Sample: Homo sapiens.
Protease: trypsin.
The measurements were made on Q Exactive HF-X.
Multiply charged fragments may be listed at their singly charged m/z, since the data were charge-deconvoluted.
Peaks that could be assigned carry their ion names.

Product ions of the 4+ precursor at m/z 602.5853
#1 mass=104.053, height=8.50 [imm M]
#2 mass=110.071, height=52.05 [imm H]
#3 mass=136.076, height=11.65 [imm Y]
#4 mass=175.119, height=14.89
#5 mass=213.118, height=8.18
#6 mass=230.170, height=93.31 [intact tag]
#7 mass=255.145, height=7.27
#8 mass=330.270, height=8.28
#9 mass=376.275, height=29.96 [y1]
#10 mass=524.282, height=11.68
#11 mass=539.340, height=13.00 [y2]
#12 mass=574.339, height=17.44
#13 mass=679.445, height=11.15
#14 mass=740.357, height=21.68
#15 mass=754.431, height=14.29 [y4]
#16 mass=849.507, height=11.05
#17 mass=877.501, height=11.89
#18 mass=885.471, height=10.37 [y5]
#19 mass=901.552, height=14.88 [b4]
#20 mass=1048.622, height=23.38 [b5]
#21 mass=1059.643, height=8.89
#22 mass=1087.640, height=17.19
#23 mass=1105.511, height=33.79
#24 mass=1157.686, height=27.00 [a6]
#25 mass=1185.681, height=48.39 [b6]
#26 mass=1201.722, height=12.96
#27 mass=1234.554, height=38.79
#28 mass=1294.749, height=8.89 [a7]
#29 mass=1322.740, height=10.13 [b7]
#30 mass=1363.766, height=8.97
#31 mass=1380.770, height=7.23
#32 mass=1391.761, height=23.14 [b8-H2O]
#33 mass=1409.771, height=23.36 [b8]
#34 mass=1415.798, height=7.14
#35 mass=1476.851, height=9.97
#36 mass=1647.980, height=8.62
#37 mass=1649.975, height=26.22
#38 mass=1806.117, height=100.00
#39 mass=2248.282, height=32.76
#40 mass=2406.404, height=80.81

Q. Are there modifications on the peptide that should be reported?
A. Yes, record a TMT 6/10/11-plex tag on the N-terminus, a TMT 6/10/11-plex tag on K2 and a TMT 6/10/11-plex tag on K14.

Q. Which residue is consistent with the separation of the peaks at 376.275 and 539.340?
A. Subtraction gives 163.065, which matches the residue mass of tyrosine (Y) (163.063).

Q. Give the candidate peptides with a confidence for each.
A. {"(tmt)-NK(tmt)AEFHHSIMSQYK(tmt)": 0.99}

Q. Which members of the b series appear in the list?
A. b4, b5, b6, b7 and b8.

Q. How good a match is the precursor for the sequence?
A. Taking 602.5844 as the calculated m/z, the error equals +1.4 ppm.